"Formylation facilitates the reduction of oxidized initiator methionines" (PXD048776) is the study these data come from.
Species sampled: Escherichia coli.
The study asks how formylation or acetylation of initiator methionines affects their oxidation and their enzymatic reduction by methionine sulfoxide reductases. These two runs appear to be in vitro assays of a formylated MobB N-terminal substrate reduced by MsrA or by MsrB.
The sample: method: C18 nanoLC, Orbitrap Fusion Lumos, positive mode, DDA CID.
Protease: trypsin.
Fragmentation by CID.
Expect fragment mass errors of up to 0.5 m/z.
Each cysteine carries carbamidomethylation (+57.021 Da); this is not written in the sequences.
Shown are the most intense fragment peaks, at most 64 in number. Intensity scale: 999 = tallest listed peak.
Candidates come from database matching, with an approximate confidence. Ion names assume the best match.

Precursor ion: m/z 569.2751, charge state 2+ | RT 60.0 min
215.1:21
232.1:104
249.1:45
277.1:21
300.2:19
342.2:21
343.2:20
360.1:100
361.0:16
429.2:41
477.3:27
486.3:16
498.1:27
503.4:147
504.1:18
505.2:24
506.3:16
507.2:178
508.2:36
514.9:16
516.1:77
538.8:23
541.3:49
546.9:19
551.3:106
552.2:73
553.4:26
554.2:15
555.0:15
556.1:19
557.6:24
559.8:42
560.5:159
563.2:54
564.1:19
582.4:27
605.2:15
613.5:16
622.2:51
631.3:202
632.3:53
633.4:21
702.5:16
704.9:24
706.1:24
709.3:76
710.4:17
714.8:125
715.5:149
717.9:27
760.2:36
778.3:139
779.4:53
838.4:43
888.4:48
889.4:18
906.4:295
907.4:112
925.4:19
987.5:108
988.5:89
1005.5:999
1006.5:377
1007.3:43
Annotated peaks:
- y2-NH3+, 215.1
- y2+, 232.1
- b3+, 300.2
- y3-H2O+, 342.2
- y3+, 360.1
- y3+ iso1, 361.0
- b4+, 429.2
- b5-H2O+, 498.1
- y4+, 507.2
- y4+ iso1, 508.2
- b5+, 516.1
- parent-H2O++, 560.5
- y5+, 622.2
- b6+, 631.3
- b6+ iso1, 632.3
- y6+, 709.3
- y6+ iso1, 710.4
- b7-H2O+, 760.2
- b7+, 778.3
- b7+ iso1, 779.4
- y7+, 838.4
- b8-H2O+, 888.4
- b8+, 906.4
- b9-H2O+, 987.5
- b9+, 1005.5
- b9+ iso1, 1006.5
Ranking:
- VLSESDFQVN | confident
Formula: C49H76N12O19
Calculated monoisotopic mass: 1136.5350 Da
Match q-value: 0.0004
Organism: Escherichia coli